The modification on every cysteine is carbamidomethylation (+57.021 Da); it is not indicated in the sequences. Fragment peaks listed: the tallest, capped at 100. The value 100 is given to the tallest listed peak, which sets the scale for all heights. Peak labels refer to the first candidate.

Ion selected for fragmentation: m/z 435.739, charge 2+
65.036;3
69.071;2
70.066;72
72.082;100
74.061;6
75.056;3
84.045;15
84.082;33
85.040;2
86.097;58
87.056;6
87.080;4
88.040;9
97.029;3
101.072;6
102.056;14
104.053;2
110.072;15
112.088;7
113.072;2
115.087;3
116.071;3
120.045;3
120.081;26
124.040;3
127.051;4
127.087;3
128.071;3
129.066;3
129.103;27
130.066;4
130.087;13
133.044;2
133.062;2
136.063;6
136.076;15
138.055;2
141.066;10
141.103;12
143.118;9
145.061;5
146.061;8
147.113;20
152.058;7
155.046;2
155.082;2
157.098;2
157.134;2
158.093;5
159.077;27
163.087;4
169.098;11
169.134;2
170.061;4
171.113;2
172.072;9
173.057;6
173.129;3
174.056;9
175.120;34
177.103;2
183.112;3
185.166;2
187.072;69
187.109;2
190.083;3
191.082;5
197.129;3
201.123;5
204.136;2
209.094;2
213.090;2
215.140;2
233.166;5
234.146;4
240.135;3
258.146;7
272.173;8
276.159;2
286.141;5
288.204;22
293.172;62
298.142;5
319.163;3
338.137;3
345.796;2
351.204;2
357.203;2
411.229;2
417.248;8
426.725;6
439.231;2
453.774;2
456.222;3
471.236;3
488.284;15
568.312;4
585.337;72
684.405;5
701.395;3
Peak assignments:
- 175.120: y1+ +R
- 288.204: y2+ +L
- 417.248: y3+ +E
- 488.284: y4+ +A
- 585.337: y5+ +P
- 293.172: y5++
- 684.405: y6+ +V
- 187.072: b2+ +GE
- 286.141: b3+ +V
- 158.093: y1-NH3+
- 568.312: y5-NH3+
- 159.077: a2+
- 258.146: a3+
- 141.103: internal PA-CO
- 169.098: internal PA
- 169.134: internal VP-CO
- 197.129: internal VP
- 298.142: internal PAE
- 70.066: immonium P
- 72.082: immonium V
- 84.045: immonium E-H2O
- 86.097: immonium L/I
- 102.056: immonium E
- 112.088: immonium R-NH3
Best candidate: GEVPAELR [99%]
Bonds covered: 6 of 7; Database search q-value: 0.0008; Organism: Homo sapiens; Measured neutral mass: 869.463 Da

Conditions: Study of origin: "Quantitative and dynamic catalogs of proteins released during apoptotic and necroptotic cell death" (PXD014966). The sample was obtained from Homo sapiens. The enzyme used for digestion was trypsin. The method of fragmentation was HCD.